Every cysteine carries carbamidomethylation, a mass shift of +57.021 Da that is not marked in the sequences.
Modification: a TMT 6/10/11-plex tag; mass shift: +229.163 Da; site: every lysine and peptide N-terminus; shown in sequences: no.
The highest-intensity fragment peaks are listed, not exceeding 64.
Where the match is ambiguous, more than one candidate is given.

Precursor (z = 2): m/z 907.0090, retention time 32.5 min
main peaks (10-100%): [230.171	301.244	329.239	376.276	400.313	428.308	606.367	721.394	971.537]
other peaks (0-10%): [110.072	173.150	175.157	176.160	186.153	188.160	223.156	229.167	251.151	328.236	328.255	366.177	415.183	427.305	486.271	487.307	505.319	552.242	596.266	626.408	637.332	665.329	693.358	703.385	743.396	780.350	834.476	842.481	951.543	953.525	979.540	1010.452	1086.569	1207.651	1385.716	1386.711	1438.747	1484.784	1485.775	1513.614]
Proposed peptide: VVPTTDHIDTEK
Match confidence: 0.99
Chemical formula: C74[13C]8H135N17[15N]2O26; Monoisotopic mass: 1812.0035 Da; Precursor error: -0.0 ppm; Matched intensity: 91%; Cleavages seen: 10 of 11; Protein match: TIP41-like protein (Tiprl, Q8BH58); Observed mass: 1812.003 Da; Stretches of unproven order: P3-T4
Assigned peaks: 376.276 (y1); 505.319 (y2); 606.367 (y3); 721.394 (y4); 834.476 (y5); 971.537 (y6); 486.271 (y6++); 1086.569 (y7); 1385.716 (y10); 693.358 (y10++); 1484.784 (y11); 329.239 (b1); 428.308 (b2); 626.408 (b4); 842.481 (b6); 979.540 (b7); 1207.651 (b9); 487.307 (y2-H2O); 703.385 (y4-H2O); 953.525 (y6-H2O); 301.244 (a1); 400.313 (a2); 951.543 (a7); 223.156 (int. HI-CO); 251.151 (int. HI); 366.177 (int. DHI); 415.183 (int. PTTD); 552.242 (int. PTTDH); 665.329 (int. PTTDHI); 110.072 (imm H); 230.171 (cleaved tag); 1386.711 (y10 isotope); 1485.775 (y11 isotope)

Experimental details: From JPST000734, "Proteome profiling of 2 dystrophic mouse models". Species sampled: Mus musculus. Sample conditions: strain: C57BL/6 background; material: tibialis anterior muscle; health: mixed: healthy and Duchenne muscular dystrophy models; time: 80 weeks of age; multiplexed genotypes: wild type, mdx, mdx52 (3 mice each); fraction: IEF fraction 54. The sample was digested using trypsin. Instrument used: Q Exactive. Fragmentation used: HCD.